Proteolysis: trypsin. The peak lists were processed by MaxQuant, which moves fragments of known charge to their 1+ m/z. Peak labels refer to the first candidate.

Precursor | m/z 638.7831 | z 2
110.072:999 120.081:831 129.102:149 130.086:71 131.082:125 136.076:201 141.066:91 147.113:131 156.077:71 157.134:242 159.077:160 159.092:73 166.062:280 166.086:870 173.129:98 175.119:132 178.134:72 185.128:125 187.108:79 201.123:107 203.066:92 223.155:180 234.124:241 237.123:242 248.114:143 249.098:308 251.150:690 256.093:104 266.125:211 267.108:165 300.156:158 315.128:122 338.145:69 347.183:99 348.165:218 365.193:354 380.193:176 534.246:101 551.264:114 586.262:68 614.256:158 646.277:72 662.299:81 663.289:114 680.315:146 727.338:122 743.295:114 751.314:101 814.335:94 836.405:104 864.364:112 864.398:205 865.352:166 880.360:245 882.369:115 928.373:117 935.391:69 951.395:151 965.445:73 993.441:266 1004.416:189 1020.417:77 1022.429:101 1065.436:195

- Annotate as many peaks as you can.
  110.07 H immonium | 120.08 F immonium | 131.08 int(AS-CO) | 141.07 int(AS-H2O) | 159.08 int(AS) | 159.09 W immonium | 166.09 y(1) | 203.07 int(SD) | 237.12 y(2) | 248.11 b(2)-H2O | 249.10 b(2)-NH3 | 266.13 b(2) | 347.18 b(3)-H2O | 348.17 b(3)-NH3 | 365.19 b(3) | 534.25 b(4)-NH3 | 662.30 b(5)-H2O | 663.29 b(5)-NH3 | 680.32 b(5) | 864.36 b(7)-H2O | 865.35 b(7)-NH3 | 882.37 b(7) | 935.39 b(8)-H2O | 1022.43 b(9)-H2O

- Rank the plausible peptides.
  1. QHVWESDASAF, probability 99%

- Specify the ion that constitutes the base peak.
  What appears at m/z 110.072 is H immonium, namely the immonium ion of histidine.

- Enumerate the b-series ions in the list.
  b2, b3, b5 and b7.